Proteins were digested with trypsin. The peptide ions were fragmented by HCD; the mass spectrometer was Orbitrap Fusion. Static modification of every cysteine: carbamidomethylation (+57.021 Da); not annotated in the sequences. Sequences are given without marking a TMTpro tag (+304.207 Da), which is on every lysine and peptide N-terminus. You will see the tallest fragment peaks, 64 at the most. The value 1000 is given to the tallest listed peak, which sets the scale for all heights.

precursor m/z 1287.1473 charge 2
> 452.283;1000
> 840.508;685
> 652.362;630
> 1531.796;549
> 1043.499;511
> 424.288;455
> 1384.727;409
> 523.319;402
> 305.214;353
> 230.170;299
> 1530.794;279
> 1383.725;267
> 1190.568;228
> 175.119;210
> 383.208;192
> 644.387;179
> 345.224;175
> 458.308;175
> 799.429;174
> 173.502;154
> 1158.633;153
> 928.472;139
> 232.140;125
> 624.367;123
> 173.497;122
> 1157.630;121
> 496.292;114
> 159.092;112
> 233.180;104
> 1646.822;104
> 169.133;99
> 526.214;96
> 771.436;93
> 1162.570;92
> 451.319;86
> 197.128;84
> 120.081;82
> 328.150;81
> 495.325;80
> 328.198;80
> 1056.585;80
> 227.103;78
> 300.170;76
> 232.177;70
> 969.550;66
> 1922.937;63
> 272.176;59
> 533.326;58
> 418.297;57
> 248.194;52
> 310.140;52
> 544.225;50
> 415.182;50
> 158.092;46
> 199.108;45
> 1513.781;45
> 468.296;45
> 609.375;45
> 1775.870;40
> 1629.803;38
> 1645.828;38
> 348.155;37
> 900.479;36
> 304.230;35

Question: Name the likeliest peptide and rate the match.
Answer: {"FAEFEDFPETSEPVWILGR": "secure"}

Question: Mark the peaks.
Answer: F immonium (120.081) | y1-NH3 (158.092) | W immonium (159.092) | internal PV-CO (169.133) | y1 (175.119) | internal PV (197.128) | internal PE-CO (199.108) | internal PE (227.103) | y2 (232.140) | internal WI-CO (272.176) | internal WI (300.170) | intact tag (305.214) | internal PET-H2O (310.140) | internal PET (328.150) | y3-NH3 (328.198) | y3 (345.224) | internal AEF (348.155) | internal PVW (383.208) | internal PETS (415.182) | a1 (424.288) | b1 (452.283) | y4 (458.308) | a2 (495.325) | internal PVWI (496.292) | b2 (523.319) | internal PETSE (544.225) | internal PVWIL (609.375) | a3 (624.367) | y5 (644.387) | b3 (652.362) | a4 (771.436) | b4 (799.429) | y7 (840.508) | a5 (900.479) | b5 (928.472) | y8 (969.550) | b6 (1043.499) | y9 (1056.585) | y10 (1157.630) | y10 isotope (1158.633) | a7 (1162.570) | b7 (1190.568) | y12 (1383.725) | y12 isotope (1384.727) | y13 (1530.794) | y14 (1645.828)

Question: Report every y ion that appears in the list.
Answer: y1, y2, y3, y4, y5, y7, y8, y9, y10, y12, y13 and y14.

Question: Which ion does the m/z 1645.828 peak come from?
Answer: m/z 1645.828 = y14; the last 14 residues (DFPETSEPVWILGR), charge 1+.

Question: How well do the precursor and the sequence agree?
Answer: The theoretical value, m/z 1287.1478, yields a relative error of -0.4 ppm.

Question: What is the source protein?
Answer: Cysteine protease ATG4B (Atg4b, A0A0G2QC33), residues 13 to 31.